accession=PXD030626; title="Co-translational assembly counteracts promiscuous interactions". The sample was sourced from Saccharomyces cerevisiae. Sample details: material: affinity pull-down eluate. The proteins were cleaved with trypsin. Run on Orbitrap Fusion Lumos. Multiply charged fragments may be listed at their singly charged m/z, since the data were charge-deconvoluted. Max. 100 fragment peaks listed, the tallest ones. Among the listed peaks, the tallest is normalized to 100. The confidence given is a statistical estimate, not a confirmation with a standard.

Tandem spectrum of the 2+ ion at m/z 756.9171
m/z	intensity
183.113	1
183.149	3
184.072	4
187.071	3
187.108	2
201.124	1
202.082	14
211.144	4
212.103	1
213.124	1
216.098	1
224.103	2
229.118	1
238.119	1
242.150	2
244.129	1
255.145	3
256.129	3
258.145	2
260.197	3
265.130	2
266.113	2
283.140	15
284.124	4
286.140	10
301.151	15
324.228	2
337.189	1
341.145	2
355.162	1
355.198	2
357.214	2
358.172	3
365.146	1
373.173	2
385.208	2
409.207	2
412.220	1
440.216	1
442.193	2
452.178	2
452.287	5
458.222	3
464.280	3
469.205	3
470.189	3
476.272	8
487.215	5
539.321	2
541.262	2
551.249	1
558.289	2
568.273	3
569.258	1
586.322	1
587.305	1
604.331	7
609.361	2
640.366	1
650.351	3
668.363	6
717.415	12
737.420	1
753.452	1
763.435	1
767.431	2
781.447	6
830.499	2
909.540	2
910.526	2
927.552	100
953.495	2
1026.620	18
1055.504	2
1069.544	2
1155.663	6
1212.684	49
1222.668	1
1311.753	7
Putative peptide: NSVGEVPILQSEIK
ID confidence: 99%
Elemental formula: C66H113N17O23
Calculated mass: 1511.8195 Da
Error: +0.1 ppm
Explained intensity: 84%
Bonds covered: 10 of 13
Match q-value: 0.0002
From protein: Coatomer subunit beta (SEC26, P41810)
Position in protein: 482-495
Order taken from the database: N1-S2, S11-E12, I13-K14
Peak identities:
927.552: y(8)
1212.684: y(11)
1026.620: y(9)
301.151: b(3)
283.140: b(3)-18
202.082: b(2)
717.415: y(6)
286.140: int. VGE
476.272: y(4)
1311.753: y(12)
604.331: y(5)
668.363: int. PILQSE
1155.663: y(10)
452.287: int. PILQ
487.215: b(5)
211.144: int. PI
184.072: b(2)-18
284.124: b(3)-17
458.222: int. LQSE
464.280: y(8)^2
469.205: b(5)-18
187.071: int. GE
358.172: b(4)
260.197: y(2)
183.149: int. PI-28
568.273: b(6)-18
470.189: b(5)-17
341.145: b(4)-17
909.540: y(8)-18
830.499: y(7)
324.228: int. PIL
373.173: int. SVGE
242.150: int. LQ
910.526: y(8)-17
187.108: int. SV
539.321: int. PILQS
385.208: int. VGEV
569.258: b(6)-17
216.098: int. QS
586.322: y(5)-18
229.118: int. EV
587.305: y(5)-17
201.124: int. EV-28
244.129: int. SVG